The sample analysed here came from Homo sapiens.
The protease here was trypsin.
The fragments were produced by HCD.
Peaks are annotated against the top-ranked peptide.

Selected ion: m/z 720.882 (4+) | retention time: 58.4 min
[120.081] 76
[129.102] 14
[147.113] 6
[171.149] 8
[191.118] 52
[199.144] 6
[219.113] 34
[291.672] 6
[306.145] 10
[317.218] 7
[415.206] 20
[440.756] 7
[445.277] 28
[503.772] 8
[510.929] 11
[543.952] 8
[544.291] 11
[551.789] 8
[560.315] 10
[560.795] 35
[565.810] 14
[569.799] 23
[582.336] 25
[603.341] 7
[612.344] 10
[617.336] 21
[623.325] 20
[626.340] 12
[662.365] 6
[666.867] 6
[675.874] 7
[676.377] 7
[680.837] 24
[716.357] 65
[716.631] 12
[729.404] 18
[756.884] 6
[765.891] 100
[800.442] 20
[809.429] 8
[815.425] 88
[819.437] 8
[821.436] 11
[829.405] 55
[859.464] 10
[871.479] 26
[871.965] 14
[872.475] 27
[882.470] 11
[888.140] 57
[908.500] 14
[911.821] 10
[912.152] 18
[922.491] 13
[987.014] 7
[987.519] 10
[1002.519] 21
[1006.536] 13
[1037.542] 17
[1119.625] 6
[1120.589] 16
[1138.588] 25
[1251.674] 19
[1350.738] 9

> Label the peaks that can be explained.
147.11,y(1) +K
317.22,y(3) +GL
445.28,y(5) +GA
582.34,y(6) +H
291.67,y(6) 2+
729.40,y(7) +F
800.44,y(8) +A
871.48,y(9) +A
1002.52,y(10) +M
565.81,y(11) 2+ +K
623.33,y(12) 2+ +D
680.84,y(13) 2+ +D
716.36,y(14) 2+ +A
765.89,y(15) 2+ +V
510.93,y(15) 3+
815.43,y(16) 2+ +V
543.95,y(16) 3+
871.97,y(17) 2+ +L
922.49,y(18) 2+ +T
987.01,y(19) 2+ +E
821.44,y(23) 3+
888.14,y(25) 3+ +SL
911.82,y(26) 3+ +A
219.11,b(2) +FA
306.15,b(3) +S
662.37,b(6) +LSR
809.43,b(7) +F
908.50,b(8) +V
1037.54,b(9) +E
1138.59,b(10) +T
569.80,b(10) 2+
1251.67,b(11) +L
626.34,b(11) 2+
1350.74,b(12) +V
675.87,b(12) 2+
129.10,y(1)-H2O
756.88,y(15)-H2O 2+
1120.59,b(10)-H2O
560.80,b(10)-H2O 2+
617.34,b(11)-H2O 2+
666.87,b(12)-H2O 2+
191.12,a(2)
716.63,precursor-NH3 4+
171.15,int(VV-CO)
199.14,int(VV)
120.08,imm. F
544.29,y(16) 3+ isotope
676.38,b(12) 2+ isotope
872.48,y(9) isotope
912.15,y(26) 3+ isotope
987.52,y(19) 2+ isotope

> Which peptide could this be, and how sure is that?
- FASLSRFVETLVVADDKMAAFHGAGLK (99%)

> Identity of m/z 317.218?
The signal at m/z 317.218 corresponds to y(3), namely the last 3 residues (GLK), charge 1+.

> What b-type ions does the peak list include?
b2, b3, b6, b7, b8, b9, b10, b11 and b12.